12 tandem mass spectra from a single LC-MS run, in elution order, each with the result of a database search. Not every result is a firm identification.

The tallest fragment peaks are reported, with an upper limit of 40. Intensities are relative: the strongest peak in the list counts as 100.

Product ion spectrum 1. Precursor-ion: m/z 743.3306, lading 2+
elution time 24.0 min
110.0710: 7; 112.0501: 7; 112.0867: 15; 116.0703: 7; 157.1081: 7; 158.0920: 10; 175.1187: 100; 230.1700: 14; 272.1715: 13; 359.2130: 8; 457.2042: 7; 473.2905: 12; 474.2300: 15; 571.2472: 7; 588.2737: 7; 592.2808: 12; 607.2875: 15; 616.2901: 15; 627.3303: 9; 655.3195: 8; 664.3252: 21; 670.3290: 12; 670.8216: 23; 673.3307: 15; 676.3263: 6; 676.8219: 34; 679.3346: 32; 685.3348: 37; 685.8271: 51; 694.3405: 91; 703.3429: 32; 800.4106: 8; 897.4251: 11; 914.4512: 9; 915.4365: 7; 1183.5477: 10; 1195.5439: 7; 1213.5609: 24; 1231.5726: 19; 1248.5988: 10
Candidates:
#1 [TMT6plex]-ERESS[Phospho]NPSDR 0.65
#2 [TMT6plex]-ERES[Phospho]SNPSDR 0.25
Organism: Homo sapiens
Fragment assignments, assuming the first: 175.1187: y1, 474.2300: y4, 588.2737: y5, 359.2130: b1, 157.1081: y1-18, 158.0920: y1-17, 457.2042: y4-17, 571.2472: y5-17, 627.3303: b3-17, 800.4106: b5-98, 914.4512: b6-98, 1213.5609: b9-98, 607.2875: b9-98^2, 694.3405: prec-98^2, 112.0867: R-17 immonium, 230.1700: whole tag

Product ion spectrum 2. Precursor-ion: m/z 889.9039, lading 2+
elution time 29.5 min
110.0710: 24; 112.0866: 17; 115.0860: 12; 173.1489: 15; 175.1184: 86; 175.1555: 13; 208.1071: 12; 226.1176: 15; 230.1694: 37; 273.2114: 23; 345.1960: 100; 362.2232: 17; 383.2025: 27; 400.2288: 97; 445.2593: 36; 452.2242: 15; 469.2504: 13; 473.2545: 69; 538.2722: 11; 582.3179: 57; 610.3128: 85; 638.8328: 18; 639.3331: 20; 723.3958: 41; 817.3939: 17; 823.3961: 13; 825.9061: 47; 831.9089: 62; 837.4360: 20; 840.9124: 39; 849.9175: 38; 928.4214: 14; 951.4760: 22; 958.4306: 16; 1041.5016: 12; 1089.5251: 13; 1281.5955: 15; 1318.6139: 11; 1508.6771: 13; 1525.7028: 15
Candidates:
#1 [TMT6plex]-DQHLNNSSSS[Phospho]PQR 0.95
Calculated mass: 1777.7947 Da | Mass error: -0.8 ppm | Intensity explained: 66% | Organism: Homo sapiens | Residues the ladder does not order: S7-S10, P11-Q12
Fragment assignments: 175.1184: y1, 400.2288: y3, 345.1960: b1, 473.2545: b2, 610.3128: b3, 723.3958: b4, 837.4360: b5, 951.4760: b6, 383.2025: y3-17, 469.2504: y4-98, 958.4306: y9-98, 1281.5955: b10-98, 445.2593: a2, 582.3179: a3, 840.9124: prec-98^2, 226.1176: internal-PQ, 110.0710: H immonium, 112.0866: R-17 immonium, 230.1694: whole tag

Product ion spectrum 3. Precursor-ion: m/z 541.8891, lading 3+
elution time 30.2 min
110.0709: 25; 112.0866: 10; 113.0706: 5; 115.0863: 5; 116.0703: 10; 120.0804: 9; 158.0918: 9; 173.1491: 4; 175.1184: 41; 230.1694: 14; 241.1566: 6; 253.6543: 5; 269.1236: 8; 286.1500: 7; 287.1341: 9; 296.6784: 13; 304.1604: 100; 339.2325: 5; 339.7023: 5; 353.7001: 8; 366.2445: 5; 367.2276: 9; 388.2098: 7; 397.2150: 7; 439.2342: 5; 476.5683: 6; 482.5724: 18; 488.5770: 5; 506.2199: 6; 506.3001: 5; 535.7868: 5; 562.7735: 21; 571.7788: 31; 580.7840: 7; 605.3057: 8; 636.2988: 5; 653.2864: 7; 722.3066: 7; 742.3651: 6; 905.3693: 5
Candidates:
#1 [TMT6plex]-HRS[Phospho]NS[Phospho]FSDER 0.95
Calculated mass: 1622.6443 Da | Mass error: +0.7 ppm | Intensity explained: 61% | Organism: Homo sapiens | Residues the ladder does not order: R2-S5, S7-D8
Fragment assignments: 175.1184: y1, 304.1604: y2, 506.2199: y4, 653.2864: y5, 367.2276: b1, 158.0918: y1-17, 286.1500: y2-18, 287.1341: y2-17, 722.3066: y6-98, 506.3001: b2-17, 253.6543: b2-17^2, 296.6784: b3-98^2, 353.7001: b4-98^2, 339.2325: a1, 110.0709: H immonium, 112.0866: R-17 immonium, 120.0804: F immonium, 230.1694: whole tag

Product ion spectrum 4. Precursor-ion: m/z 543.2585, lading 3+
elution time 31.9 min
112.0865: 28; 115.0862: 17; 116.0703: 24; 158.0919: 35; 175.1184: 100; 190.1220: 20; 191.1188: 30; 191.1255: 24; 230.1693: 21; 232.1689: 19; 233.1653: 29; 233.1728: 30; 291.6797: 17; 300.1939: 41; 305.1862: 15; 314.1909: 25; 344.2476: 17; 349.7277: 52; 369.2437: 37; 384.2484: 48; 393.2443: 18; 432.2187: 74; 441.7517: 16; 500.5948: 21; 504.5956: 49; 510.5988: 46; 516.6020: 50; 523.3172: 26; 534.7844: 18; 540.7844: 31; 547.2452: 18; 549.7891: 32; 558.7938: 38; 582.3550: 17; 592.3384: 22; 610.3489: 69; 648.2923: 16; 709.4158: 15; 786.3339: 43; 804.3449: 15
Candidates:
#1 [TMT6plex]-RPGSVSS[Phospho]TDQER 0.70
#2 [TMT6plex]-RPGSVS[Phospho]STDQER 0.25
Organism: Homo sapiens
Fragment assignments, assuming the first: 175.1184: y1, 432.2187: y3, 547.2452: y4, 648.2923: y5, 314.1909: b4^2, 158.0919: y1-17, 804.3449: y7-98, 523.3172: b3-17, 610.3489: b4-17, 305.1862: b4-18^2, 709.4158: b5-17, 441.7517: b7-98^2, 549.7891: b9-98^2, 510.5988: prec-98^3, 112.0865: R-17 immonium, 230.1693: whole tag

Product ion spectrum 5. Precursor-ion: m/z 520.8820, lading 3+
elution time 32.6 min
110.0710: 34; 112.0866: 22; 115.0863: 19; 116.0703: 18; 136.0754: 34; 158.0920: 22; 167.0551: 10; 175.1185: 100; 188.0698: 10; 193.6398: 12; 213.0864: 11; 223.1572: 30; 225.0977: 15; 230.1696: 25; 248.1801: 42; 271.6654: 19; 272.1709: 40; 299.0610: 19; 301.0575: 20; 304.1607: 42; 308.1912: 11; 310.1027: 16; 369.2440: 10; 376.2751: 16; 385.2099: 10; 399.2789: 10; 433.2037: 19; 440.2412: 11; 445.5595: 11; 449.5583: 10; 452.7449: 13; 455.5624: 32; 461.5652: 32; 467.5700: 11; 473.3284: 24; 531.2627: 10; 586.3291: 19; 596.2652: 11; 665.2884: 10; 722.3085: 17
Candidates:
#1 [TMT6plex]-RSS[Phospho]TGS[Phospho]YEER 0.55
#2 [TMT6plex]-RS[Phospho]STGS[Phospho]YEER 0.35
#3 [TMT6plex]-RSST[Phospho]GS[Phospho]YEER 0.05
Organism: Homo sapiens
Fragment assignments, assuming the first: 175.1185: y1, 304.1607: y2, 433.2037: y3, 596.2652: y4, 193.6398: b1^2, 158.0920: y1-17, 665.2884: y5-98, 722.3085: y6-98, 271.6654: b3-98^2, 112.0866: R-17 immonium, 136.0754: Y immonium, 230.1696: whole tag

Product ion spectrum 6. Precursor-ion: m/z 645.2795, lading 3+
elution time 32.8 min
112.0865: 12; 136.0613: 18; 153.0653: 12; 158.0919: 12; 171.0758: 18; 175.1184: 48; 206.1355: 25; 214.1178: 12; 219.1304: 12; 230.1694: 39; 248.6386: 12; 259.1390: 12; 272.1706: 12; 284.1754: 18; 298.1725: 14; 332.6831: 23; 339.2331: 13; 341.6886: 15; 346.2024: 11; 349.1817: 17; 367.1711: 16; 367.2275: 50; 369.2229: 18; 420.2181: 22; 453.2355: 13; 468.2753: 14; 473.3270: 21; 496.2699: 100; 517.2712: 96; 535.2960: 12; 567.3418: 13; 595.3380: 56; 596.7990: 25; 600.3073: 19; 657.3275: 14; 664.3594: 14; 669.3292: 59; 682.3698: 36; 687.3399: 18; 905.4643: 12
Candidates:
#1 [TMT6plex]-HEVSAS[Phospho]TQST[Phospho]PASSR 0.55
#2 [TMT6plex]-HEVSAST[Phospho]QST[Phospho]PASSR 0.40
Organism: Homo sapiens
Fragment assignments, assuming the first: 175.1184: y1, 349.1817: y3, 420.2181: y4, 517.2712: y5, 259.1390: y5^2, 367.2275: b1, 496.2699: b2, 248.6386: b2^2, 595.3380: b3, 298.1725: b3^2, 682.3698: b4, 341.6886: b4^2, 158.0919: y1-17, 600.3073: y6-98, 687.3399: y7-98, 664.3594: b4-18, 332.6831: b4-18^2, 339.2331: a1, 468.2753: a2, 567.3418: a3, 112.0865: R-17 immonium, 230.1694: whole tag

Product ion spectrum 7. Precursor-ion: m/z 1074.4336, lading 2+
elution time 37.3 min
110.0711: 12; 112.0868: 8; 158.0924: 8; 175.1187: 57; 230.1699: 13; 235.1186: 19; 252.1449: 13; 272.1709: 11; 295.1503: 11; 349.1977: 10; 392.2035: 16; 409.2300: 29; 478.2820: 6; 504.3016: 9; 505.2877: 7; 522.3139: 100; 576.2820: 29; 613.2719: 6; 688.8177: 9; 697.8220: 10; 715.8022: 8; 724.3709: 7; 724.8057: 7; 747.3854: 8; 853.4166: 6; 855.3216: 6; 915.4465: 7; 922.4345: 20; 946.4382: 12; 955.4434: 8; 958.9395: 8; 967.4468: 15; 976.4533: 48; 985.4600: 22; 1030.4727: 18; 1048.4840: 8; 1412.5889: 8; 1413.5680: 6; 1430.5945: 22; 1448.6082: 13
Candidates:
#1 [TMT6plex]-GSSDGRGS[Phospho]DS[Phospho]ESDLPHR 0.70
#2 [TMT6plex]-GS[Phospho]SDGRGSDS[Phospho]ESDLPHR 0.15
#3 [TMT6plex]-GSS[Phospho]DGRGSDS[Phospho]ESDLPHR 0.10
Organism: Homo sapiens
Fragment assignments, assuming the first: 175.1187: y1, 409.2300: y3, 522.3139: y4, 724.3709: y6, 853.4166: y7, 576.2820: b4, 158.0924: y1-17, 295.1503: y2-17, 392.2035: y3-17, 504.3016: y4-18, 505.2877: y4-17, 922.4345: y8-98, 915.4465: b8-98, 1030.4727: b9-98, 235.1186: internal-PH, 110.0711: H immonium, 112.0868: R-17 immonium, 230.1699: whole tag

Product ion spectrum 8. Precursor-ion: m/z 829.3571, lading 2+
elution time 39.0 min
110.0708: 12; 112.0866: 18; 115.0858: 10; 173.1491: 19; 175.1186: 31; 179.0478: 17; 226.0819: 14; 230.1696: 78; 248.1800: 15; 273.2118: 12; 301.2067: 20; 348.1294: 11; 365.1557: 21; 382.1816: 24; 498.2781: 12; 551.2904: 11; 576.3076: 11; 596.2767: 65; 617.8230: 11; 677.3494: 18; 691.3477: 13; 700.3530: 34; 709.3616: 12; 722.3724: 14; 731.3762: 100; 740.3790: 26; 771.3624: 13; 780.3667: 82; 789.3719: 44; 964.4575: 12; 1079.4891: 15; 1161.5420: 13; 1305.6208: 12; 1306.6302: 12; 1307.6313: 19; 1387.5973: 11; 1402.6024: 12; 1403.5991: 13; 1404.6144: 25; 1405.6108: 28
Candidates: no peptide assigned

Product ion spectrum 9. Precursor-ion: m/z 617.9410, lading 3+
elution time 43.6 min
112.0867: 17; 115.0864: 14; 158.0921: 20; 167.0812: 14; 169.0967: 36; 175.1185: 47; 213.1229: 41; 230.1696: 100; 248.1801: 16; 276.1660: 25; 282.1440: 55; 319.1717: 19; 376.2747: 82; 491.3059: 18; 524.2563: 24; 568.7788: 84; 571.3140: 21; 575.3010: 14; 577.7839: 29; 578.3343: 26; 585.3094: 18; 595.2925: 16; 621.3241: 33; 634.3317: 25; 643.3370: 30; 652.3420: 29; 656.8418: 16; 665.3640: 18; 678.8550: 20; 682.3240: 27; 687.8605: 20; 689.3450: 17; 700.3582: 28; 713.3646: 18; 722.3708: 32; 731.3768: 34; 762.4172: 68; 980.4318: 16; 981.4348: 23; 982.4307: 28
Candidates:
#1 [Acetyl]-AVS[Phospho]AGSARTS[Phospho]PSSDK[TMT6plex] 0.70
#2 [Acetyl]-AVS[Phospho]AGS[Phospho]ARTSPSSDK[TMT6plex] 0.15
#3 [Acetyl]-AVS[Phospho]AGSART[Phospho]SPSSDK[TMT6plex] 0.10
Organism: Homo sapiens
Fragment assignments, assuming the first: 376.2747: y1, 491.3059: y2, 578.3343: y3, 665.3640: y4, 762.4172: y5, 213.1229: b2, 652.3420: y11-98^2, 687.8605: y12-98^2, 282.1440: b3-98, 112.0867: R-17 immonium, 230.1696: whole tag

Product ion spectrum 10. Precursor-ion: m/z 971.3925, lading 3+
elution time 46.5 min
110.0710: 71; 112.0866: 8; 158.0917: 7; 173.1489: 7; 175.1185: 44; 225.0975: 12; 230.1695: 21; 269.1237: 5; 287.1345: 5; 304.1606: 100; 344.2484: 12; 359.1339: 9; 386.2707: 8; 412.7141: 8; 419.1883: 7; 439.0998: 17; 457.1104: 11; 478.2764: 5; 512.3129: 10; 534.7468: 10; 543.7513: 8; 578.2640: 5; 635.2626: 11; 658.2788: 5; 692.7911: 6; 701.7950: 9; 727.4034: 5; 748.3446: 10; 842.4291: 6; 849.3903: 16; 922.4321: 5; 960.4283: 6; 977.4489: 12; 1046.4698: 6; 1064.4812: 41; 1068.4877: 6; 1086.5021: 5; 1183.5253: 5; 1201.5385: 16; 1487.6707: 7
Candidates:
#1 [TMT6plex]-RGS[Phospho]QSDEDS[Phospho]C[Carbamidomethyl]SLHSQTLSEDER 0.30
#2 [TMT6plex]-RGS[Phospho]QSDEDSC[Carbamidomethyl]S[Phospho]LHSQTLSEDER 0.25
#3 [TMT6plex]-RGSQS[Phospho]DEDS[Phospho]C[Carbamidomethyl]SLHSQTLSEDER 0.25
#4 [TMT6plex]-RGSQS[Phospho]DEDSC[Carbamidomethyl]S[Phospho]LHSQTLSEDER 0.15
Organism: Homo sapiens
Fragment assignments, assuming the first: 175.1185: y1, 304.1606: y2, 419.1883: y3, 635.2626: y5, 748.3446: y6, 849.3903: y7, 977.4489: y8, 1064.4812: y9, 1201.5385: y10, 386.2707: b1, 158.0917: y1-17, 287.1345: y2-17, 960.4283: y8-17, 1046.4698: y9-18, 1183.5253: y10-18, 512.3129: b3-98, 727.4034: b5-98, 842.4291: b6-98, 1086.5021: b8-98, 543.7513: b8-98^2, 225.0975: internal-HS, 110.0710: H immonium, 112.0866: R-17 immonium, 230.1695: whole tag

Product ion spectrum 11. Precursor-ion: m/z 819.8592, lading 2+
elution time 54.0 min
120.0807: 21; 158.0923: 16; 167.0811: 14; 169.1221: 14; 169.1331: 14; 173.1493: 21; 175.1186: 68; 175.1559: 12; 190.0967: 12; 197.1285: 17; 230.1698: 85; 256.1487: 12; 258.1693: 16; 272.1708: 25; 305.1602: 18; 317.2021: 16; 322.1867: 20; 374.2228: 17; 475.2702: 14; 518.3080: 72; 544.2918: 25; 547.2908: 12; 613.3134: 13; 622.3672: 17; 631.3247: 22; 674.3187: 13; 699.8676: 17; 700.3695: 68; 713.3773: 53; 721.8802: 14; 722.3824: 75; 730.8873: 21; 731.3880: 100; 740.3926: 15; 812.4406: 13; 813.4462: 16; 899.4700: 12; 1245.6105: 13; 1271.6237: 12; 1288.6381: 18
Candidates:
#1 [TMT6plex]-SGTS[Phospho]SPQS[Phospho]PVFR 0.85
#2 [TMT6plex]-SGTSS[Phospho]PQS[Phospho]PVFR 0.15
Calculated mass: 1637.7055 Da | Mass error: -1.0 ppm | Intensity explained: 40% | Organism: Homo sapiens | Residues the ladder does not order: S4-S8, P9-V10
Fragment assignments, assuming the first: 175.1186: y1, 322.1867: y2, 518.3080: y4, 317.2021: b1, 374.2228: b2, 475.2702: b3, 158.0923: y1-17, 305.1602: y2-17, 812.4406: y7-98, 899.4700: y8-98, 544.2918: b4-98, 631.3247: b5-98, 120.0807: F immonium, 230.1698: whole tag

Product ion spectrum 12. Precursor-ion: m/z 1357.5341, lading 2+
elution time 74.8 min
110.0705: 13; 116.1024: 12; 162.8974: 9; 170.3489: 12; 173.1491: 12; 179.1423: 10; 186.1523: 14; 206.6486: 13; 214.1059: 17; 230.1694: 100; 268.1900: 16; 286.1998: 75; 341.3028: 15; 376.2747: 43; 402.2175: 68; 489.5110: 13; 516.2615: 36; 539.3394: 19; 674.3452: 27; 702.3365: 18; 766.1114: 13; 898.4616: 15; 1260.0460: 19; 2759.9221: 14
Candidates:
#1 [TMT6plex]-GDNWYS[Phospho]EDEDT[Phospho]DTEEYK[TMT6plex] 0.40
#2 [TMT6plex]-GDNWY[Phospho]S[Phospho]EDEDTDTEEYK[TMT6plex] 0.30
#3 [TMT6plex]-GDNWY[Phospho]SEDEDT[Phospho]DTEEYK[TMT6plex] 0.15
Organism: Homo sapiens
Fragment assignments, assuming the first: 376.2747: y1, 539.3394: y2, 898.4616: y5, 402.2175: b2, 516.2615: b3, 702.3365: b4, 674.3452: a4, 230.1694: whole tag

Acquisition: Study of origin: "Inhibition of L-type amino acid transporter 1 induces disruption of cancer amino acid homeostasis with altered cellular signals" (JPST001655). Species: Homo sapiens. The peptides result from digestion with trypsin. The peptides were measured on Q Exactive.